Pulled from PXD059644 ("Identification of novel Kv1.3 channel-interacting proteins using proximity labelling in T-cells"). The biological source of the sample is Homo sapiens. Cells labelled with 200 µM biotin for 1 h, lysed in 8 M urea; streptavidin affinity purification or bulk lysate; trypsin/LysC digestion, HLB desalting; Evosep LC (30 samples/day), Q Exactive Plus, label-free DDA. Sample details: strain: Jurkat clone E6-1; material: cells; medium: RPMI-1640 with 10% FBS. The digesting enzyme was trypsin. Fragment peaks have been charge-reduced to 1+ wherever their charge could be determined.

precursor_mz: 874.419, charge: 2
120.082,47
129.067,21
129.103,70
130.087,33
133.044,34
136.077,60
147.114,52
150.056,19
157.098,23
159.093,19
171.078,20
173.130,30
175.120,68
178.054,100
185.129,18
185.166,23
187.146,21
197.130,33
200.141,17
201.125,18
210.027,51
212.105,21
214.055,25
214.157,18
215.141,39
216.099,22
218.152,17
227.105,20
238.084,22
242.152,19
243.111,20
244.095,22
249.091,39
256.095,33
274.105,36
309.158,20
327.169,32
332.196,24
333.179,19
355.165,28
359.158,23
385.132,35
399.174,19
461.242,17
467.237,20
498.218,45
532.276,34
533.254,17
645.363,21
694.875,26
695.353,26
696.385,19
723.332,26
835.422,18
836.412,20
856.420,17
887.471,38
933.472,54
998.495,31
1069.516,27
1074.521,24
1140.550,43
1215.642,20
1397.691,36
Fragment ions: 129.10 y(1)-H2O, 130.09 y(1)-NH3, 133.04 immonium C(cam), 147.11 y(1), 200.14 y(2)-H2O, 201.13 y(2)-NH3, 218.15 y(2), 256.10 b(3)-H2O, 274.11 b(3), 332.20 y(3), 355.17 b(4)-H2O, 461.24 y(4), 532.28 y(5), 645.36 y(6), 887.47 y(8), 998.50 y(9)-NH3, 1215.64 y(11)
Leading candidate: EGSVC(cam)SLQNQLAENAK
Probability: 0.99
Runners-up: nothing close
PTMs: carbamidomethylation on C5
Monoisotopic mass: 1746.8207 Da
Share of listed intensity explained: 27%
Backbone bonds with an ion: 9 of 15
Protein match: Retroelement silencing factor 1 (RESF1, Q9HCM1)
Precursor neutral mass: 1746.823 Da